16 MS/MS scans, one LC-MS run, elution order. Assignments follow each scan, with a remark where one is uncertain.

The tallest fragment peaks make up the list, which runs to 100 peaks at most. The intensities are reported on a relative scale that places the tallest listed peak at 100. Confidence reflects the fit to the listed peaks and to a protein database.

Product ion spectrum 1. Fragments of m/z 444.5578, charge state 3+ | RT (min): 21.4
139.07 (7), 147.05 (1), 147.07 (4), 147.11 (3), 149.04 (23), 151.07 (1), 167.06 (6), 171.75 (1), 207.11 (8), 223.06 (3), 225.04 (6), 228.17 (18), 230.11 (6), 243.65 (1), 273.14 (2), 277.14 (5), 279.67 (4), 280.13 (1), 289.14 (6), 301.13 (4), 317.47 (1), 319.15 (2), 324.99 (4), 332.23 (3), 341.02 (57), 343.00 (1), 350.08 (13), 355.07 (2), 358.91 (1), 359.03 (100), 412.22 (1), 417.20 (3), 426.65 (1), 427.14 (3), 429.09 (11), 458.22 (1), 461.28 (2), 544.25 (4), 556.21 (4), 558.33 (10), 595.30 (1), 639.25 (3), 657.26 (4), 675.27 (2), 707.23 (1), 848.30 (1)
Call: HYEGSTVPEK(cam)K [tentative, 40%]
Peaks accounted for: y1+ (147.11), a2+ (273.14), y4++ (279.67), b2+ (301.13), y2+ (332.23), y3+ (461.28), b5-H2O+ (556.21), y4+ (558.33), b6-H2O+ (657.26), b6+ (675.27)

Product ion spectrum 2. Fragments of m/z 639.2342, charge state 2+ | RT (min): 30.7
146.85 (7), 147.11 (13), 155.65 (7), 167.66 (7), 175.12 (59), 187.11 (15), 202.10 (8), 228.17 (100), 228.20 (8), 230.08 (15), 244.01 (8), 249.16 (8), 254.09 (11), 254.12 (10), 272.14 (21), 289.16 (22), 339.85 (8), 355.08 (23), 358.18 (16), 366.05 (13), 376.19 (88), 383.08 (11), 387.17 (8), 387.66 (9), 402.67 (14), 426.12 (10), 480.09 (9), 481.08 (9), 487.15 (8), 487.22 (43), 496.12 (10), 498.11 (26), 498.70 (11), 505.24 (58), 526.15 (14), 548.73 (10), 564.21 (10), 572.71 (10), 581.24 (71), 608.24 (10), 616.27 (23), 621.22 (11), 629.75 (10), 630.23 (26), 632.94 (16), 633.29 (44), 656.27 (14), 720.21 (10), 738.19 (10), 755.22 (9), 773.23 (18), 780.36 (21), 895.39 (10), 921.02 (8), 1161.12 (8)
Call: DNEDFQESNR + an aluminium ion in place of three protons (+23.958 Da) (site open) [good, 90%]
Peaks accounted for: y1+ (175.12), b2+ (230.08), y2-NH3+ (272.14), y2+ (289.16), a3+ (355.08), y3-H2O+ (358.18), b3-NH3+ (366.05), y3+ (376.19), b3+ (383.08), b4-H2O+ (480.09), b4-NH3+ (481.08), y4-H2O+ (487.22), b4+ (498.11), y4+ (505.24), y9-H2O++ (572.71), y5-NH3+ (616.27), precursor-H2O++ (630.23), y5+ (633.29), b6-H2O+ (755.22), b6+ (773.23), y6+ (780.36), y7+ (895.39)

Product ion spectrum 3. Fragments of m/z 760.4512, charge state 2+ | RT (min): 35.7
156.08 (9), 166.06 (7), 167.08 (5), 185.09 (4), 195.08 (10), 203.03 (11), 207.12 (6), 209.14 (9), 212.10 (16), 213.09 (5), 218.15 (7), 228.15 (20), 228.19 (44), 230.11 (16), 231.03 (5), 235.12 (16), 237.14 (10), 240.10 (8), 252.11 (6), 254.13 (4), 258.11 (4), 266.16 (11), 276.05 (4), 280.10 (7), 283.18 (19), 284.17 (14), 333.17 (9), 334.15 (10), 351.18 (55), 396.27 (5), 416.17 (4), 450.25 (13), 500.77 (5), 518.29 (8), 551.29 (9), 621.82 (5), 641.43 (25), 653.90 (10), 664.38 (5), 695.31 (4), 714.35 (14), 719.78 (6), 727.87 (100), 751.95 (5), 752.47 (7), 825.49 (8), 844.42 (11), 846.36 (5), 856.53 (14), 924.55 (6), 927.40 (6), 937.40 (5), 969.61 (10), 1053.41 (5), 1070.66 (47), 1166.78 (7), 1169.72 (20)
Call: VNHVTLSQPK(cam)IVK [fair, 65%]
Peaks accounted for: b3-H2O+ (333.17), b3-NH3+ (334.15), b3+ (351.18), b4+ (450.25), b5+ (551.29), y5+ (641.43), y11++ (653.90), b6+ (664.38), y6-NH3+ (752.47), y7+ (856.53), y8+ (969.61), y9+ (1070.66), y10+ (1169.72)

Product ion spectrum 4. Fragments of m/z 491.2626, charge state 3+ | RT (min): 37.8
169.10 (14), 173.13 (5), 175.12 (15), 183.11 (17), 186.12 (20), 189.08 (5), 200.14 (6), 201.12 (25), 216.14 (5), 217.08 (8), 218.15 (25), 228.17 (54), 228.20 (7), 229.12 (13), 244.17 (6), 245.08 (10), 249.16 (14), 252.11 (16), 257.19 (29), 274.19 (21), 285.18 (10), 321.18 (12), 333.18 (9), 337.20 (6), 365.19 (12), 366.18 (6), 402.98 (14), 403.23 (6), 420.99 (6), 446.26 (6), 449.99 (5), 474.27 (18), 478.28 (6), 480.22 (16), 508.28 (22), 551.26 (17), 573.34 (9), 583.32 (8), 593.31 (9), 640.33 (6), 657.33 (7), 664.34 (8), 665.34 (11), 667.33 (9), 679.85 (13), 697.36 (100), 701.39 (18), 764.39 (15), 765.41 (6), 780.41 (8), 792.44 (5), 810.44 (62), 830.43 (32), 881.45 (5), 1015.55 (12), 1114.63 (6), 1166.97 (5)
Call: LDEVK(cam)EQVAEVR [good, 90%]
Elemental formula: C62H106N18O23
Peaks accounted for: y1+ (175.12), a2+ (201.12), b2+ (229.12), y2+ (274.19), y3+ (403.23), y4+ (474.27), y8++ (508.28), y5+ (573.34), b11-H2O++ (640.33), y11++ (679.85), y6+ (701.39), y7+ (830.43), y8+ (1015.55), y9+ (1114.63)

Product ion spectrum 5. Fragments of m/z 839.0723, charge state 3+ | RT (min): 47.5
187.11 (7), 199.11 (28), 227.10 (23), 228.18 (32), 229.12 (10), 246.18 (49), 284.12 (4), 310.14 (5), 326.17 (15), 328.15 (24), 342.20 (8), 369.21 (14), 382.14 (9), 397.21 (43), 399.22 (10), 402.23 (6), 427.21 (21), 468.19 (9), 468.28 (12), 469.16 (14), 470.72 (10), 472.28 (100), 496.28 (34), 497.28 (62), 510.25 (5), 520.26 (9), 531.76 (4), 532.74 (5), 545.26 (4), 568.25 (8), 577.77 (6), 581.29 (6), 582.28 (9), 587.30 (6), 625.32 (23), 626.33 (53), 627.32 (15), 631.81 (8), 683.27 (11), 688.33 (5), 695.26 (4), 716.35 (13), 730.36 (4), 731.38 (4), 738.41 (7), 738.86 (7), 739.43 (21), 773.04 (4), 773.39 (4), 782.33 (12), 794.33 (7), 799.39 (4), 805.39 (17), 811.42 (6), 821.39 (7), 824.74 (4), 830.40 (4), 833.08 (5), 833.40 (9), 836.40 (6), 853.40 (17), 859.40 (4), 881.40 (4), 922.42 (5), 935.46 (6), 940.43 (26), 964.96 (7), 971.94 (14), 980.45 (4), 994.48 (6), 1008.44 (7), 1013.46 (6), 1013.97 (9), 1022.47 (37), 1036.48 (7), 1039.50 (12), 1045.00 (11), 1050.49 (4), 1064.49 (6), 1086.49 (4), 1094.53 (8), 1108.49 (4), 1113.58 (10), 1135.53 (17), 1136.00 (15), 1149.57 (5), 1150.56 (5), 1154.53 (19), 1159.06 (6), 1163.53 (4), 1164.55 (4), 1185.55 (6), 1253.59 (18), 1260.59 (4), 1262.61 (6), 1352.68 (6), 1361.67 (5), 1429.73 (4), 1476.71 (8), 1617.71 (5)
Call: no peptide assigned

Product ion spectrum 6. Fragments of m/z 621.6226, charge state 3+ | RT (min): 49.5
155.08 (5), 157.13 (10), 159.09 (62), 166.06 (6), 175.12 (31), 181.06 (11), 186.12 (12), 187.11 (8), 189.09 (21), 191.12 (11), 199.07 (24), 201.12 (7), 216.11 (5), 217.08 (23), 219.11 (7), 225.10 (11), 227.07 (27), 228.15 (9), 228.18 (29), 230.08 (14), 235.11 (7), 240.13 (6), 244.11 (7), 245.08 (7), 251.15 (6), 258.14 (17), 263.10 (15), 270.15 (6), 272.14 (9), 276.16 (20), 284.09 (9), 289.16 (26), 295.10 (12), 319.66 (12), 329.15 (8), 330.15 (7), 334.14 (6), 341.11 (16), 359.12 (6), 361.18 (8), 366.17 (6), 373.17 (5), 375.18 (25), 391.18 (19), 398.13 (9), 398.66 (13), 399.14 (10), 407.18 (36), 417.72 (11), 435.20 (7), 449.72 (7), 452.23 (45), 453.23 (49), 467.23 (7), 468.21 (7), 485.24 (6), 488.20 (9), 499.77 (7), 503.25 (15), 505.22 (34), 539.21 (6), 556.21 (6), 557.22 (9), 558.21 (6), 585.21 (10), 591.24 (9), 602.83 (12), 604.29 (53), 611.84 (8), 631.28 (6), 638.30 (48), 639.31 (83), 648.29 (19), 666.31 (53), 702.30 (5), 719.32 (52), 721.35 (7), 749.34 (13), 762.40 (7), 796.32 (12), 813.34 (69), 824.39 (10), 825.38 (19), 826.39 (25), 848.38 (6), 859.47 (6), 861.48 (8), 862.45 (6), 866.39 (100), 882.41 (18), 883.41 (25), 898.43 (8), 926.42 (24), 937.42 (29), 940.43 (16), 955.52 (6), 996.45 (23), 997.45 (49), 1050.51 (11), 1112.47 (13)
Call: DTK(cam)TYM(ox)LAFDVNDEK [fair, 75%]
Peaks accounted for: a2+ (189.09), internal AF-CO (191.12), b2-H2O+ (199.07), b2+ (217.08), internal AF (219.11), internal DE-H2O (227.07), internal ND (230.08), internal FD-CO (235.11), y4-H2O++ (244.11), internal DE (245.08), y2-H2O+ (258.14), internal FD (263.10), y2+ (276.16), internal DVN (329.15), internal AFD (334.14), internal NDE-H2O (341.11), internal NDE (359.12), y3-H2O+ (373.17), y3+ (391.18), b6-NH3++ (398.66), b6++ (407.18), b4-H2O+ (485.24), y4-NH3+ (488.20), b4+ (503.25), y4+ (505.22), y5+ (604.29), b5-H2O+ (648.29), b5+ (666.31), y6-NH3+ (702.30), y6+ (719.32), b6-CH4SO+ (749.34), b6-NH3+ (796.32), b6+ (813.34), y7-H2O+ (848.38), y7+ (866.39), a7+ (898.43), b7+ (926.42), y8+ (937.42), b8+ (997.45), y9+ (1050.51)

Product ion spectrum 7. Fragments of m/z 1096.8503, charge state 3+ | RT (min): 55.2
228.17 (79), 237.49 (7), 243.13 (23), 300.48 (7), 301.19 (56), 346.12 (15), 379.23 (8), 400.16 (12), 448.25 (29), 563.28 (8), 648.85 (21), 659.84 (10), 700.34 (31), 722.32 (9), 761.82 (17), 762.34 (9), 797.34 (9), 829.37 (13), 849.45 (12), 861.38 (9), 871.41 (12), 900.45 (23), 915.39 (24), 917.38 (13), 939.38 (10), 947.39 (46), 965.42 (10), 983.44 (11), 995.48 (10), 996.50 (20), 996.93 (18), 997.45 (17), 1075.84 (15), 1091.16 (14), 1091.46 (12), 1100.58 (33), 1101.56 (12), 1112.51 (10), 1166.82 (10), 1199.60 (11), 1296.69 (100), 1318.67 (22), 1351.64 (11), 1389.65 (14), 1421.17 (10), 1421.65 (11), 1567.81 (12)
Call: LESEETM(ox)VLEAHDAQGDVPVTVTVHDFPGK, carrying a sodium ion in place of a proton (+21.982 Da) at an undetermined site [tentative, 40%]
Peaks accounted for: b2+ (243.13), y3+ (301.19), internal HDF (400.16), y4+ (448.25), y5+ (563.28), y12++ (648.85), y6+ (700.34), b13++ (761.82), b14++ (797.34), b15++ (861.38), y8+ (900.45), b8-H2O+ (939.38), b17++ (947.39), b18++ (996.93), precursor-NH3+++ (1091.16), y10+ (1100.58), y12+ (1296.69), b26++ (1421.17), y15+ (1567.81)

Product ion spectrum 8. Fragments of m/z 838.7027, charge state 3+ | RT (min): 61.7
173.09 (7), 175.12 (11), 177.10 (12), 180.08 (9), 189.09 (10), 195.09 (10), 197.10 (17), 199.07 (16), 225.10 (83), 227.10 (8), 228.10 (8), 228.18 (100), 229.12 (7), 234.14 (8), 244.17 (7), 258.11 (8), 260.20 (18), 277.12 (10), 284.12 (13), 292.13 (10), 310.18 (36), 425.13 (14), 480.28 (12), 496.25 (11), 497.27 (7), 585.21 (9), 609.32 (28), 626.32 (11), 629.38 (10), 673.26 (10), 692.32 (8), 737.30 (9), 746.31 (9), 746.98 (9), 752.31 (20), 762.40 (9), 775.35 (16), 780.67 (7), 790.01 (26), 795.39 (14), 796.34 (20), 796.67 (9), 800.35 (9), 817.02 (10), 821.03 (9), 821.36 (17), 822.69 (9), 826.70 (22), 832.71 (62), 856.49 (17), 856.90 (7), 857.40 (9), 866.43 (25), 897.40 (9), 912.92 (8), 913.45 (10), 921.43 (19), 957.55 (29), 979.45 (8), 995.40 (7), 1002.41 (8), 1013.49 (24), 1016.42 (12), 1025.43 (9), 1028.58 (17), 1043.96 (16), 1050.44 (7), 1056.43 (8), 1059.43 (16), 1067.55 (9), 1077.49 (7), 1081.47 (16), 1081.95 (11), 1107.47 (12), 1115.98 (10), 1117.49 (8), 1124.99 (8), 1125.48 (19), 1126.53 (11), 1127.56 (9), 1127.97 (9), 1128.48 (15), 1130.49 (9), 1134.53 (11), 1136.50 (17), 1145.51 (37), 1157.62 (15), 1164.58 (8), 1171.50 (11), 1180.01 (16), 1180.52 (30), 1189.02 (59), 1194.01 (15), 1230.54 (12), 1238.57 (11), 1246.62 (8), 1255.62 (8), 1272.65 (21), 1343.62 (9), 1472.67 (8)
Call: HSGFEDELSEVLENQSSQAELK plus a calcium ion in place of two protons (+37.947 Da), site not determined [good, 90%]
Peaks accounted for: a2+ (197.10), b2+ (225.10), y2+ (260.20), internal SGF (292.13), b6+ (673.26), y12++ (692.32), y7+ (762.40), y14++ (800.35), precursor-H2O+++ (832.71), y15++ (856.90), y16-NH3++ (912.92), y16++ (921.43), b9+ (1002.41), b20++ (1127.97), b20++ isotope (1128.48), y20-H2O++ (1136.50), y20++ (1145.51), y10+ (1171.50), y21-H2O++ (1180.01), y21-NH3++ (1180.52), y21++ (1189.02), b11+ (1230.54), b12+ (1343.62)

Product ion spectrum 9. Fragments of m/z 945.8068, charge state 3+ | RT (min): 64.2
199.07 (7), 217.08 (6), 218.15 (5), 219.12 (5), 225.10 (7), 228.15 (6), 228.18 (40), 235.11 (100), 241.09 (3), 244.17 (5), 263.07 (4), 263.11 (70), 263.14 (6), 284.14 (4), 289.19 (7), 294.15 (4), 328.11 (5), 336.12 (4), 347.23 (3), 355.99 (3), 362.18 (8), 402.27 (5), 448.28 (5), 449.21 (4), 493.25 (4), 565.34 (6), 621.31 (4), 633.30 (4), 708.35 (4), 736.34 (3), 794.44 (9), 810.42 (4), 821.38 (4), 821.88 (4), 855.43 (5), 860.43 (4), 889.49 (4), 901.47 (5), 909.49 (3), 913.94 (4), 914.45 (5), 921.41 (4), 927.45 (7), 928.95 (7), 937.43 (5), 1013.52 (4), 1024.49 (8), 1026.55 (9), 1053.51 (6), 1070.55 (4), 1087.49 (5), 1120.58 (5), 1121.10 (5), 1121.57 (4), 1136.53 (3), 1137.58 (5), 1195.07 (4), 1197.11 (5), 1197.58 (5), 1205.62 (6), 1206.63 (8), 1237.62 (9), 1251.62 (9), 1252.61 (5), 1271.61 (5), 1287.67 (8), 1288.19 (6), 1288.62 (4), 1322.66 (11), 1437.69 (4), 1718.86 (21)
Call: M(diox)VVSM(ox)TLGLHPWIANIDDTQYLAAK [good, 90%]
Elemental formula: C126H199N31O39S2
Peaks accounted for: internal DT-H2O (199.07), internal DT (217.08), y2+ (218.15), a2+ (235.11), b2+ (263.11), internal PW (284.14), y3+ (289.19), internal SM(ox)T (336.12), b3+ (362.18), y4+ (402.27), b4+ (449.21), y5+ (565.34), y7+ (794.44), y18++ (1013.52), y9+ (1024.49), y20++ (1120.58), y10+ (1137.58), y22-CH4SO++ (1205.62), y22++ (1237.62), y11+ (1251.62), y12+ (1322.66), y15+ (1718.86)

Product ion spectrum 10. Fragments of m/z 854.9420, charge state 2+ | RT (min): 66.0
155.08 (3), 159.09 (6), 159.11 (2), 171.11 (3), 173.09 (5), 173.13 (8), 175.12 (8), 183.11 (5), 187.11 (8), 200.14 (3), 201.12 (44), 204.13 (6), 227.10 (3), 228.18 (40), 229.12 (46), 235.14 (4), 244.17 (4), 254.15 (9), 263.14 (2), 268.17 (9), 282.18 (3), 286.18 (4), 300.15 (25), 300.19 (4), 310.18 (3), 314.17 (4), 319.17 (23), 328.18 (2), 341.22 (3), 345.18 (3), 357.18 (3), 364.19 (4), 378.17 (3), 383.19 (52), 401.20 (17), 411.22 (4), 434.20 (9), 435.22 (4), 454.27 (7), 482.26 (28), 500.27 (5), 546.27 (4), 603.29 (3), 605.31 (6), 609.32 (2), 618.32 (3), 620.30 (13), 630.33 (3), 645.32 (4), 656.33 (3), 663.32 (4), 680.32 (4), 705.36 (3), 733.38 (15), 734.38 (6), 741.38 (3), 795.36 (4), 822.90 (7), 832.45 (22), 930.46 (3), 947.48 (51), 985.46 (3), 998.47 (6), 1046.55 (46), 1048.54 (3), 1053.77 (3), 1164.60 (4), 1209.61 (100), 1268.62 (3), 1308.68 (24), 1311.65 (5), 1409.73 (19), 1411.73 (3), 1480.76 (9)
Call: DLATVYVDVLK(cm)DSGR [fair, 75%]
Peaks accounted for: internal AT-H2O (155.08), internal AT (173.09), y1+ (175.12), a2+ (201.12), b2+ (229.12), internal VY-CO (235.14), internal VY (263.14), internal LAT-H2O (268.17), internal LAT (286.18), b3+ (300.15), internal LK(cm) (300.19), internal VDV (314.17), y3+ (319.17), internal DVL (328.18), internal TVY (364.19), internal YVD (378.17), b4-H2O+ (383.19), b4+ (401.20), y4+ (434.20), internal ATVY (435.22), b5-H2O+ (482.26), b5+ (500.27), y10++ (605.31), y5+ (620.30), b6-H2O+ (645.32), y12++ (705.36), y6+ (733.38), y7+ (832.45), y8-NH3+ (930.46), y8+ (947.48), y9+ (1046.55), y10+ (1209.61), y11+ (1308.68), y12+ (1409.73), y13+ (1480.76)

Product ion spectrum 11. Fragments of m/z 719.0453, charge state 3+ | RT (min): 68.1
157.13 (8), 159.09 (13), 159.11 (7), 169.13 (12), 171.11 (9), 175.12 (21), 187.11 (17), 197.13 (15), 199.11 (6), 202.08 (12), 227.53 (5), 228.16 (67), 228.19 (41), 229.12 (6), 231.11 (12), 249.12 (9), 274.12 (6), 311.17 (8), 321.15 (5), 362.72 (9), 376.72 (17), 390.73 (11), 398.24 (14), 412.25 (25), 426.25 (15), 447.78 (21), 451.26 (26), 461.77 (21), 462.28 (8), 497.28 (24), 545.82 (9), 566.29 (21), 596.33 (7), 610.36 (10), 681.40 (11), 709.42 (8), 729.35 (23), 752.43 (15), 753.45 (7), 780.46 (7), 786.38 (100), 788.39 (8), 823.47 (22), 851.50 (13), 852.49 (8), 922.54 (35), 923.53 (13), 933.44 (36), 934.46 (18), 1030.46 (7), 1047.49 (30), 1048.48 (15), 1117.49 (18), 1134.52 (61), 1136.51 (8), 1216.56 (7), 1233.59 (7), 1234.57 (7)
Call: VPVNK(cm)LAAAVSNFGYDLYR [fair, 70%]
Peaks accounted for: internal VS-CO (159.11), a2+ (169.13), internal AV (171.11), y1+ (175.12), internal VS (187.11), b2+ (197.13), internal SN (202.08), internal DL (229.12), internal PVN (311.17), y2-NH3+ (321.15), b7++ (390.73), b8++ (426.25), y3+ (451.26), b9++ (461.77), b11-H2O++ (545.82), y4+ (566.29), b5+ (596.33), internal PVNK(cm)L (610.36), b6+ (709.42), y5+ (729.35), b7+ (780.46), y6+ (786.38), b8+ (851.50), b9+ (922.54), y7+ (933.44), y8-NH3+ (1030.46), y8+ (1047.49), y9-NH3+ (1117.49), y9+ (1134.52), y10-NH3+ (1216.56), y10+ (1233.59)

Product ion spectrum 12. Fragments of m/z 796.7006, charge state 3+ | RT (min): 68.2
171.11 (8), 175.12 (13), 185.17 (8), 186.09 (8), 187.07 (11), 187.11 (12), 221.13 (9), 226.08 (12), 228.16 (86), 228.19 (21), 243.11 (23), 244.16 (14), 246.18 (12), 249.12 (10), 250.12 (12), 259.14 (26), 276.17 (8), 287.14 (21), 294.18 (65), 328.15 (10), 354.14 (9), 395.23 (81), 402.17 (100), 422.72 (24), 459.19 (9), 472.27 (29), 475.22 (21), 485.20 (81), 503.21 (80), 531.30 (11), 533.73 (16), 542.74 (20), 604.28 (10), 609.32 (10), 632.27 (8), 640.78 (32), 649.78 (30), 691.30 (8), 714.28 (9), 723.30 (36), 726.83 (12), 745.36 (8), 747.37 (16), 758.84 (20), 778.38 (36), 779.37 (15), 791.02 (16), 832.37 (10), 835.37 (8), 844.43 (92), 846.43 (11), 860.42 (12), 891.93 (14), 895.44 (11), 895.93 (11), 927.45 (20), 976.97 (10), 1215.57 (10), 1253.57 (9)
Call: EGANYALVIDVDM(ox)VPSEGLWR with a calcium ion in place of two protons (+37.947 Da) (unlocalised) [tentative, 40%]
Peaks accounted for: y1+ (175.12), b2+ (187.07), b4-H2O+ (354.14), y7++ (422.72), y4+ (531.30), y6+ (747.37), precursor-NH3+++ (791.02), y14++ (835.37), y7+ (844.43), y15++ (891.93), y16-CH4SO++ (895.44), y16++ (927.45)

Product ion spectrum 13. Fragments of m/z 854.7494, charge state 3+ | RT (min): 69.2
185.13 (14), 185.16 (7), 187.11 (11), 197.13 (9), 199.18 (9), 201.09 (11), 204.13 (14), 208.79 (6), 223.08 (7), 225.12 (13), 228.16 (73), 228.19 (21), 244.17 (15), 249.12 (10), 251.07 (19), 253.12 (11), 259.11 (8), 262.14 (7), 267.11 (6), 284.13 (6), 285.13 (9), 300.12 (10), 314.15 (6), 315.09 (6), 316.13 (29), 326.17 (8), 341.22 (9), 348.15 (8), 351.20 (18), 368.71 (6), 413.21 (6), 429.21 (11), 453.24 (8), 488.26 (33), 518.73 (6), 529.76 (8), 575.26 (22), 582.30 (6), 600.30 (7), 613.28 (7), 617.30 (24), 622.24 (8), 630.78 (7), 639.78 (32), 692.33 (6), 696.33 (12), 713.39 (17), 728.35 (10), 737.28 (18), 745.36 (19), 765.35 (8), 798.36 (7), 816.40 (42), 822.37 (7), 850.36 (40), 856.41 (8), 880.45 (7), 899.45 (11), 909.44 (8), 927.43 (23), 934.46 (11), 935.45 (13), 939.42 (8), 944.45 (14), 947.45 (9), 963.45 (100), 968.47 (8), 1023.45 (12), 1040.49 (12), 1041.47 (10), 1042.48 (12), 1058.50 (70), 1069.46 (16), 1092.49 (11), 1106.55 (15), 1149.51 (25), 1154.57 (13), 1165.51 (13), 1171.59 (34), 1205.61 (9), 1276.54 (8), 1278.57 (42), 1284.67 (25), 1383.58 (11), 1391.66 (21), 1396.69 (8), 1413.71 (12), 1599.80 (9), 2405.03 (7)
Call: SM(diox)GGKEDLIWELLNQAQEHFGK [good, 85%]
Elemental formula: C112H172N30O37S
Peaks accounted for: y2-NH3+ (187.11), y2+ (204.13), a2+ (223.08), b2+ (251.07), internal EH (267.11), internal HF (285.13), internal WE (316.13), internal LLN (341.22), y3+ (351.20), internal IWE (429.21), y4+ (488.26), y9++ (529.76), b10++ (575.26), y5+ (617.30), b6+ (622.24), b11-H2O++ (630.78), b11++ (639.78), b12++ (696.33), y6-NH3+ (728.35), b7+ (737.28), y6+ (745.36), y7+ (816.40), b8+ (850.36), b16++ (909.44), y8-NH3+ (927.43), a9+ (935.45), y8+ (944.45), b9+ (963.45), y9-H2O+ (1040.49), y9-NH3+ (1041.47), y9-NH3+ isotope (1042.48), y9+ (1058.50), b10+ (1149.51), y10-NH3+ (1154.57), y10+ (1171.59), b11+ (1278.57), y11+ (1284.67), b12+ (1391.66), y12-NH3+ (1396.69), y12+ (1413.71), y13+ (1599.80)

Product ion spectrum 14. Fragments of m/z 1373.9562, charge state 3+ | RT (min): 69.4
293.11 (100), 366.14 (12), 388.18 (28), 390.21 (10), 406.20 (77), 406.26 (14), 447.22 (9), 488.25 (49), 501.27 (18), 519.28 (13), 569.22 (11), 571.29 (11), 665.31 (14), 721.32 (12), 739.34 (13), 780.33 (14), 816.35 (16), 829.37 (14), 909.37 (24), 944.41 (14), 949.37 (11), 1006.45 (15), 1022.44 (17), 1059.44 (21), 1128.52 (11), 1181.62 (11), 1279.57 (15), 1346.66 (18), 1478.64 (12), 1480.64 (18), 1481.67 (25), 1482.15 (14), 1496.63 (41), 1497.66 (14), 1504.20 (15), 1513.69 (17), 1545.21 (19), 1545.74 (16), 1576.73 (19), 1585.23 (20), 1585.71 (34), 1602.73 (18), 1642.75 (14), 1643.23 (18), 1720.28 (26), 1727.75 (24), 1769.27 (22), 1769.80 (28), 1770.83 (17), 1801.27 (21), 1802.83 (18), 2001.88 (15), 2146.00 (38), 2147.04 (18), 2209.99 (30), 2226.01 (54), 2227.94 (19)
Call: EYLIM(ox)GLDGATYDLEGHPQYLLDSNSWIEEM(diox)PSER [tentative, 40%]
Peaks accounted for: b2+ (293.11), b3-H2O+ (388.18), b3+ (406.20), y4+ (488.25), b4-H2O+ (501.27), b4+ (519.28), y6+ (780.33), y7+ (909.37), y8+ (1022.44), y12-H2O+ (1478.64), y12+ (1496.63), y27++ (1585.23), y28++ (1642.75), y30++ (1727.75), y31++ (1801.27), y18+ (2226.01)

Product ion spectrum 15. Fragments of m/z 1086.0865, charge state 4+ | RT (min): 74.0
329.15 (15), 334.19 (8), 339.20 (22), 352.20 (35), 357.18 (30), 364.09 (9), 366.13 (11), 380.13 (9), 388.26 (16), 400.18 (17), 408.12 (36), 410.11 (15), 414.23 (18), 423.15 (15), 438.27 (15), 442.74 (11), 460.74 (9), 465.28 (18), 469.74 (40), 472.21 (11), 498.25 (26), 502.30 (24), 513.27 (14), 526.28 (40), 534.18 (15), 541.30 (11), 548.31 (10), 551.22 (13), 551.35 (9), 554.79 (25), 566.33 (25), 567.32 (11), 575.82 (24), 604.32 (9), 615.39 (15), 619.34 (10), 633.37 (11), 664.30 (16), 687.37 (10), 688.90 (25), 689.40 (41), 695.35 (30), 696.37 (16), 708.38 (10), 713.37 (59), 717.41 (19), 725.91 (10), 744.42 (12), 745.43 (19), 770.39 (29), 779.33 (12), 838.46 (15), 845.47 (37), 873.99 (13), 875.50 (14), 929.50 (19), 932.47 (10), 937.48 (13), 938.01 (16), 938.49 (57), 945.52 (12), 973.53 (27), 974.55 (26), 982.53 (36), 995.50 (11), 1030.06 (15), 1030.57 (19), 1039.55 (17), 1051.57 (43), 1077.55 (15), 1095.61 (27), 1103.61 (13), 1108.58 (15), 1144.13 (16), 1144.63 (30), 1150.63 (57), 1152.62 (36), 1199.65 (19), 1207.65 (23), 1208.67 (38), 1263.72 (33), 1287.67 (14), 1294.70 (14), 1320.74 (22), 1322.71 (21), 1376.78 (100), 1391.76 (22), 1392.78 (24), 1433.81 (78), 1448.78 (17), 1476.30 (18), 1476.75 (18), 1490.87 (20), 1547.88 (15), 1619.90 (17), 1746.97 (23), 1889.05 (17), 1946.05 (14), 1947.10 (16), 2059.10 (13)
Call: TIHLTM(ox)PQLVLQGSYDLQDLLAQAE(cam)LPAILHTELNLQK [tentative, 45%]; else TIHLTM(ox)PQLVLQGSYDLQDLLAQAELPAILH(cam)TELNLQK [speculative, 25%]
The site of the modification is ambiguous.
Peaks accounted for, taking the likeliest candidate: b3-H2O+ (334.19), internal PQL (339.20), b3+ (352.20), internal DLQ (357.18), internal SYD (366.13), y3+ (388.26), y7-H2O++ (414.23), internal GSYD (423.15), internal PQLV (438.27), b8-H2O++ (460.74), b4+ (465.28), b8++ (469.74), internal DLQD (472.21), y4+ (502.30), b9++ (526.28), y9++ (548.31), internal PQLVL (551.35), b5+ (566.33), b10++ (575.82), y5+ (615.39), internal PAILHT (633.37), b12-H2O++ (687.37), y12++ (688.90), y12++ isotope (689.40), b6-H2O+ (695.35), b6+ (713.37), y6+ (744.42), y13++ (745.43), y14++ (838.46), y7+ (845.47), y15++ (873.99), y16-NH3++ (929.50), y16++ (938.01), b8+ (938.49), y17++ (973.53), y8+ (982.53), b9+ (1051.57), y9+ (1095.61), y20++ (1144.13), y20++ isotope (1144.63), b10+ (1150.63), y21-NH3++ (1199.65), b11+ (1263.72), y12+ (1376.78), b12+ (1391.76), b12+ isotope (1392.78), b13+ (1448.78), y15+ (1746.97), y17+ (1946.05)

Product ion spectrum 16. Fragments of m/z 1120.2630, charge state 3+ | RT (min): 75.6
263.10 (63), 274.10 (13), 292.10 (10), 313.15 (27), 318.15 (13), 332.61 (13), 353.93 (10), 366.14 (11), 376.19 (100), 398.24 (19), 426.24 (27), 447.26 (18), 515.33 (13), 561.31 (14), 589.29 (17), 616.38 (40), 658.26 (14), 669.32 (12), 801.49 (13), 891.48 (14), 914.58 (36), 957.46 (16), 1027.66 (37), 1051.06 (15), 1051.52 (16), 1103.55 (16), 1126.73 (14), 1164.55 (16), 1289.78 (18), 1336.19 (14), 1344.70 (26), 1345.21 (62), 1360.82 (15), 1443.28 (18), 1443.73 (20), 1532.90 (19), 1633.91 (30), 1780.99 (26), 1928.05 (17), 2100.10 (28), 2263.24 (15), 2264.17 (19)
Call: FDLVPVPTNLYGDFFTGDAYVILK(cam)TVQLR [good, 90%]
Elemental formula: C159H240N36O44
Peaks accounted for: b2+ (263.10), internal PTN (313.15), b3+ (376.19), internal PTNL (426.24), internal AYVI (447.26), y4+ (515.33), y5+ (616.38), y6+ (801.49), y7+ (914.58), y8+ (1027.66), y9+ (1126.73), y10+ (1289.78), y23-NH3++ (1336.19), y23++ (1344.70), y23++ isotope (1345.21), y11+ (1360.82), y13+ (1532.90), y14+ (1633.91), y15+ (1780.99), y16+ (1928.05), y18+ (2100.10)

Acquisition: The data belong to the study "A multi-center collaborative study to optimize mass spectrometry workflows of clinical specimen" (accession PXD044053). The material is from Homo sapiens. Proteins were cut into peptides with trypsin. Fragmentation: HCD.